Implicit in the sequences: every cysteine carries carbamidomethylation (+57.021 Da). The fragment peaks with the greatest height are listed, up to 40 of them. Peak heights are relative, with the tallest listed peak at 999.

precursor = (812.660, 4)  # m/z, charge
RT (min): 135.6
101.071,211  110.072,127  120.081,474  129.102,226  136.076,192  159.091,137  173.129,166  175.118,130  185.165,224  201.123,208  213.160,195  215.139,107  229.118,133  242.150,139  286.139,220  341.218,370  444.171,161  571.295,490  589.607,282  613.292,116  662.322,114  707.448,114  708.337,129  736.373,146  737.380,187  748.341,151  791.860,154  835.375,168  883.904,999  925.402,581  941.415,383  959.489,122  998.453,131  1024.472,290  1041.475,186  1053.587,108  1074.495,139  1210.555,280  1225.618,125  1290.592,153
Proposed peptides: {"VLQLGTLVDNLSIDPSSGDIWVGCHPNGQR": "99%"}
Modifications: only the fixed ones | Formula: C140H223N41O46S | Monoisotopic mass: 3246.6092 Da | Backbone bonds with an ion: 15 of 29 | Organism: Mus musculus | Neutral mass: 3246.611 Da | Residues whose order the peaks leave open: V1-L2, L4-N10, S12-I13, G18-D19, G23-H25, P26-Q29
Interpreted peaks: 101.071 is Imm-Q, 110.072 is Imm-H, 159.091 is Imm-W, 173.129 is internal-LS-CO, 175.118 is y1, 185.165 is a2, 201.123 is internal-LS, 213.160 is b2, 215.139 is internal-TL, 229.118 is internal-ID, 242.150 is internal-LQ, 286.139 is internal-GDI, 341.218 is b3, 444.171 is internal-PSSGD, 571.295 is y5, 589.607 is y16+++, 662.322 is y11++, 707.448 is b7-H2O, 748.341 is y13++, 791.860 is y14++, 835.375 is y15++, 883.904 is y16++, 925.402 is y8, 941.415 is y17++, 1024.472 is y9, 1041.475 is y19++, 1053.587 is b10, 1210.555 is y10

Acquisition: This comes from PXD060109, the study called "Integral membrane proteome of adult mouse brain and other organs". The sample was obtained from Mus musculus. Recorded for this sample: genotype: wild type; material: bladder; extract: integral membrane fraction (carbonate-extracted); time: adult. Proteins were digested with trypsin.